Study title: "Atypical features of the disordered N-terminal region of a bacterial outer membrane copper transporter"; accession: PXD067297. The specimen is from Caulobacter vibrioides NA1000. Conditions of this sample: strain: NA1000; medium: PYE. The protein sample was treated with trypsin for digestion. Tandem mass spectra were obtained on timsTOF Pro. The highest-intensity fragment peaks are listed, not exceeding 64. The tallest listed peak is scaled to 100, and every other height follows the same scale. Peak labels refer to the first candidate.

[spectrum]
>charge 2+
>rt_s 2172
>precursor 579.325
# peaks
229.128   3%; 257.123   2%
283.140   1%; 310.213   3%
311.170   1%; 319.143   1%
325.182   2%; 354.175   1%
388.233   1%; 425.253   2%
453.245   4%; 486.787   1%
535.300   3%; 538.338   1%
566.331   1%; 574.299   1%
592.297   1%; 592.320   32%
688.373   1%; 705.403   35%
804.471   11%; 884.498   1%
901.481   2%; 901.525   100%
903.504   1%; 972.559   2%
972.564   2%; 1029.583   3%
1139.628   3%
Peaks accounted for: 388.23 is y3 +NVR, 535.30 is y4 +F, 592.32 is y5 +G, 705.40 is y6 +I, 804.47 is y7 +V, 901.53 is y8 +P, 972.56 is y9 +A, 486.79 is y9++, 1029.58 is y10 +G, 257.12 is b4, 354.18 is b5 +P, 453.25 is b6 +V, 566.33 is b7 +I, 688.37 is y6-NH3, 884.50 is y8-NH3, 229.13 is a4, 425.25 is a6, 538.34 is a7, 310.21 is internal PVI, 319.14 is internal GFN
Match: GAGAPVIGFNVR (0.99)
Modified residues: none
Molecular formula: C52H84N16O14
Calculated monoisotopic mass: 1156.6353 Da
Intensity explained: 93%
Backbone bonds with an ion: 8 of 11
Protein match: Translation initiation factor IF-2 (infB, Q9AC25)
Position in protein: 856-867
Order taken from the database: G1-A2, N10-R12